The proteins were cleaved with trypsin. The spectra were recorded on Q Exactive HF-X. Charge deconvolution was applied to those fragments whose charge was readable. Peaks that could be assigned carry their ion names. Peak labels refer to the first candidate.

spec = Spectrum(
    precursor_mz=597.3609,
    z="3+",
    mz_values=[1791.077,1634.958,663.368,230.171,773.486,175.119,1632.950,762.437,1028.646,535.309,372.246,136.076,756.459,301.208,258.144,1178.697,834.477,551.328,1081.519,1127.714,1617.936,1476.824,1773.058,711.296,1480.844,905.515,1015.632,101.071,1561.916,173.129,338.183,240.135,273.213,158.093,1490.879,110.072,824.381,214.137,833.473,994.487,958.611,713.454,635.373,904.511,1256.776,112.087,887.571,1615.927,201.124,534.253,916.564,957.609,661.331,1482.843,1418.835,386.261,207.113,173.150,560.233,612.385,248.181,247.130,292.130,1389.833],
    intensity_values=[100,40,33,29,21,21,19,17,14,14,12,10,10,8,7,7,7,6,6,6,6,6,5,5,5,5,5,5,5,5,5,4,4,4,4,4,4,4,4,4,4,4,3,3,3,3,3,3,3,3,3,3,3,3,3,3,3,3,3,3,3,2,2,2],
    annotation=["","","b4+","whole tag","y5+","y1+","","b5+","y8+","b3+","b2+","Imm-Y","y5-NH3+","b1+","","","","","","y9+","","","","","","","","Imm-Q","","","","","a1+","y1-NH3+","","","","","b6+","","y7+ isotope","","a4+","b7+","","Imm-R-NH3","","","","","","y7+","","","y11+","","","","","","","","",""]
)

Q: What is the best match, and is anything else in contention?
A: (+229.16)-AAYQVAALPK(+229.16)GSR
Est. probability: 0.99
Other possibilities: none

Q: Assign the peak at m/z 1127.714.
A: m/z 1127.714 is due to y9+, that is, the last 9 residues (VAALPKGSR), charge 1+.

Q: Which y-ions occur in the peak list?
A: y1, y5, y7, y8, y9 and y11.